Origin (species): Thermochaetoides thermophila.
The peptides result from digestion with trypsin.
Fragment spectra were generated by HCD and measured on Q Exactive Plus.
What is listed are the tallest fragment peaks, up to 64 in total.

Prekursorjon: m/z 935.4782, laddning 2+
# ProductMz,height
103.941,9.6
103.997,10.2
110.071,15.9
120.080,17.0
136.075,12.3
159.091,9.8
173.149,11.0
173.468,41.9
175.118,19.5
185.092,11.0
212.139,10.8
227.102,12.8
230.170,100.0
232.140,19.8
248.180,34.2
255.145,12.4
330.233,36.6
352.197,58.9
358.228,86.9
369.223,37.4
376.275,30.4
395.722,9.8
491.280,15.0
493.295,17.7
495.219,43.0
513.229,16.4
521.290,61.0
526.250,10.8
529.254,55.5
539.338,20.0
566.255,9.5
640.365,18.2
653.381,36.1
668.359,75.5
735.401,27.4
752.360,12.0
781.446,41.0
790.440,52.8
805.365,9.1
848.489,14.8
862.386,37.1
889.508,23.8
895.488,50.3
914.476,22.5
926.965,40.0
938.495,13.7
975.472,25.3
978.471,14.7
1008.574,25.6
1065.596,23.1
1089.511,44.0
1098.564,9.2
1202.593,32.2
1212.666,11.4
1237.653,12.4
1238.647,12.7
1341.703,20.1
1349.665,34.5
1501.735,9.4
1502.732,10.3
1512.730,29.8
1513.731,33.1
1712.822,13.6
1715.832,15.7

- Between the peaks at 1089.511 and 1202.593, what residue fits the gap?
  The gap equals 113.082 and corresponds to leucine or isoleucine (L/I), which has a residue mass of 113.084.

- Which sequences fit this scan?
  [TMT6plex]-QYFINLGFEC[Carbamidomethyl]PPR
How sure: 99%

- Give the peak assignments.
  {"230.170": "cleaved tag", "358.228": "b1", "668.359": "b3", "521.290": "b2", "352.197": "y3-NH3", "529.254": "y4", "895.488": "b5", "1089.511": "y9", "781.446": "b4", "926.965": "prec-NH3^2", "369.223": "y3", "862.386": "y7", "330.233": "a1", "1349.665": "y11", "1513.731": "y12 isotope", "1202.593": "y10", "1512.730": "y12", "1008.574": "b6", "975.472": "y8", "1065.596": "b7", "1341.703": "b9", "175.118": "y1", "640.365": "a3", "493.295": "a2", "120.080": "immonium F", "255.145": "y2-NH3", "136.075": "immonium Y", "1212.666": "b8", "1502.732": "b10 isotope", "1501.735": "b10", "805.365": "y6"}

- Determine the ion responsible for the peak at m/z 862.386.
  The identity of the m/z 862.386 peak is y7: the last 7 residues (GFECPPR), charge 1+.

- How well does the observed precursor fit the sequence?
  Expected m/z 935.4796; deviation -1.5 ppm.

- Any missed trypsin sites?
  The peptide contains none.